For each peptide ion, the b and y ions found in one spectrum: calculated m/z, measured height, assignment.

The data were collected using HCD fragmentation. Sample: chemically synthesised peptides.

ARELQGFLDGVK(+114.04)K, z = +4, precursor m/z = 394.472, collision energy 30
147.113 15 y1
179.098 4 b3 2+
228.146 21 b2
235.640 3 b4 2+
244.663 5 y3 2+
299.669 3 b5 2+
328.180 3 b6 2+
357.188 100 b3
387.229 5 y6 2+
389.251 51 y2
460.764 2 y7 2+
470.272 80 b4
488.319 32 y3
545.341 57 y4
593.814 7 b11 2+
598.331 13 b5
655.352 22 b6
660.367 82 y5
674.367 3 y11 2+
773.452 30 y6
802.421 9 b7

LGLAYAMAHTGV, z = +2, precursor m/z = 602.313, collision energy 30
118.086 6 y1
171.113 35 b2
175.108 6 y2
276.155 4 y3
284.197 79 b3
355.234 26 b4
413.214 46 y4
425.200 6 y8 2+
484.251 26 y5
615.292 36 y6
686.329 74 y7
849.392 100 y8
920.429 66 y9
928.471 4 b9
1033.514 6 y10
1090.535 25 y11

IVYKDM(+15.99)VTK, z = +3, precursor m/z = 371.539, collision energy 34
147.113 44 y1
213.160 14 b2
248.160 62 y2
347.229 24 y3
369.197 27 y6 2+
450.728 34 y7 2+
494.264 25 y4
500.263 7 y8 2+
609.291 100 y5
737.386 77 y6
900.450 21 y7

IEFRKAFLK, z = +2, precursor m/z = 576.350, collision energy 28
147.113 70 y1
243.134 25 b2
260.197 37 y2
407.265 13 y3
455.287 100 y7 2+
478.302 5 y4
503.298 31 b8 2+
519.808 18 y8 2+
546.303 8 b4
674.398 10 b5
745.436 23 b6
892.504 75 b7
909.567 16 y7
1005.588 87 b8
1038.609 15 y8